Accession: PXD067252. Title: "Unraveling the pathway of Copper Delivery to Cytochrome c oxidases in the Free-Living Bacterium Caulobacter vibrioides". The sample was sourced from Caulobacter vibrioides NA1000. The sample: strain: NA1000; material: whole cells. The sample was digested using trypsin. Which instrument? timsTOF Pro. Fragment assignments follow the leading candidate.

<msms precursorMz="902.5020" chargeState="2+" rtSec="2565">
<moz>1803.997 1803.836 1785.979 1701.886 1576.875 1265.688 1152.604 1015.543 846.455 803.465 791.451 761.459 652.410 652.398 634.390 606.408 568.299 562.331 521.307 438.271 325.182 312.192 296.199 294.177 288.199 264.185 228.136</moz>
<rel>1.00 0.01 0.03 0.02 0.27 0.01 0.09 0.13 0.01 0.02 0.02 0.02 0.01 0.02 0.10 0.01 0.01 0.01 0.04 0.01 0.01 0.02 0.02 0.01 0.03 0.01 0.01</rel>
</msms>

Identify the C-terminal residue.
R, arginine.

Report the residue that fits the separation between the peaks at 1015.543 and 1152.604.
Observed difference: 137.061. Matching residue: histidine (H). Residue mass: 137.059.

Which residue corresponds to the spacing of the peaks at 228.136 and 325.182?
A residue mass of 97.053, that of proline (P), matches the observed gap of 97.046.

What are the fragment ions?
y2+ +IR	288.199
y7+	803.465
y9+ +PD	1015.543
y10+ +H	1152.604
y11+ +I	1265.688
y14+ +PLT	1576.875
b2+ +IN	228.136
b3+ +P	325.182
b4+ +L	438.271
b6+ +TI	652.398
y10-NH3++	568.299
b5-H2O+	521.307
b6-H2O+	634.390
precursor+	1803.997
PLT internal	312.192

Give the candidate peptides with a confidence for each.
INPLTIHPDTTLAEIR [high, 99%]

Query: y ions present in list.
y2, y7, y9, y10, y11 and y14.

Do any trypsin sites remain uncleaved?
No.

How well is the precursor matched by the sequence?
The m/z calculates to 902.5018, so the error is +0.2 ppm.

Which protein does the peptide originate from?
Inosine-5'-monophosphate dehydrogenase (guaB, A0A0H3C768), residues 93 to 108.